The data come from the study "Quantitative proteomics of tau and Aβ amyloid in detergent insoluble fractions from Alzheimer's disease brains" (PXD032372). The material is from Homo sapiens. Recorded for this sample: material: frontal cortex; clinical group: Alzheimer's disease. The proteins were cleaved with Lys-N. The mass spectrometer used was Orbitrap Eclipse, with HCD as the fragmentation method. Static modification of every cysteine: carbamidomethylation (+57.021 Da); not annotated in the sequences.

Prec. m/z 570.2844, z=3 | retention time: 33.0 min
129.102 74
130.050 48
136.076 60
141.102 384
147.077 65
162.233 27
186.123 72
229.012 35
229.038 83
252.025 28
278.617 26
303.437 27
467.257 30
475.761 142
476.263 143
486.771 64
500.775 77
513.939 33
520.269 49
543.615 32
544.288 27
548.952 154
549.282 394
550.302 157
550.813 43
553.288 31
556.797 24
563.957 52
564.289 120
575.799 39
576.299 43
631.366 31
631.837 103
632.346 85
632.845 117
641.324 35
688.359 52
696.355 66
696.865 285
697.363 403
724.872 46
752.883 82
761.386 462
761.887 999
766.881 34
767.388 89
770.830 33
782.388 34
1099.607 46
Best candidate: KGIQTGRCVVYEGNQ (firm)
Formula: C71H117N23O24S | Precursor error: -2.9 ppm | Backbone bonds with an ion: 7 of 14 | Source protein: P2X purinoceptor 7 (P2RX7, Q99572) | Position in protein: 145-159 | Taxon: Homo sapiens | Stretches of unproven order: K1-G2, I3-V9
Identified fragments:
mz,ion
141.102,b3-H2O++
550.302,b10++
564.289,p-H2O+++
631.837,b11++
500.775,b9++
186.123,b2
696.355,b12++
147.077,y1
136.076,imm(Y)
130.050,y1-NH3
724.872,b13++
1099.607,b10